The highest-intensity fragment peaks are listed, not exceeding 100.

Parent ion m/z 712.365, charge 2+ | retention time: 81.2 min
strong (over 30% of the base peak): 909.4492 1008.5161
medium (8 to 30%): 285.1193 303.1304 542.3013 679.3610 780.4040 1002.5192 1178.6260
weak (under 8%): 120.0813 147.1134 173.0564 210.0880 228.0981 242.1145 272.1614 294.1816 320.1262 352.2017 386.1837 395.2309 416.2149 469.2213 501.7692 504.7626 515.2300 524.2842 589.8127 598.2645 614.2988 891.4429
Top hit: (+43.01)-TTGIVETHFTFK (0.85) / none of these (0.15)
PTMs: carbamylation on the N-terminus
Formula: C65H98N16O20
Calculated monoisotopic mass: 1422.7143 Da
Bond coverage: 10 of 11
Precursor neutral mass: 1422.715 Da
Order not fixed by the main ion series: T1-T2
Fragment matches:
147.11: y1
294.18: y2
395.23: y3
542.30: y4
679.36: y5
780.40: y6
909.45: y7
1008.52: y8
504.76: y8^2
1178.63: y10
589.81: y10^2
303.13: b3
416.21: b4
524.28: y4-H2O
891.44: y7-H2O
228.10: b2-H2O
285.12: b3-H2O
272.16: internal TGI
386.18: internal THF
515.23: internal ETHF
120.08: immonium F

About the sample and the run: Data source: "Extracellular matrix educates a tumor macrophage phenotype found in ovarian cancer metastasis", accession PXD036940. The sample originates from Homo sapiens. Sample details: clinical group: ovarian cancer metastasis; extract: ECM enrichment, urea solubilization, trypsin digest. Digestion protease: trypsin. Spectra were acquired on Q Exactive.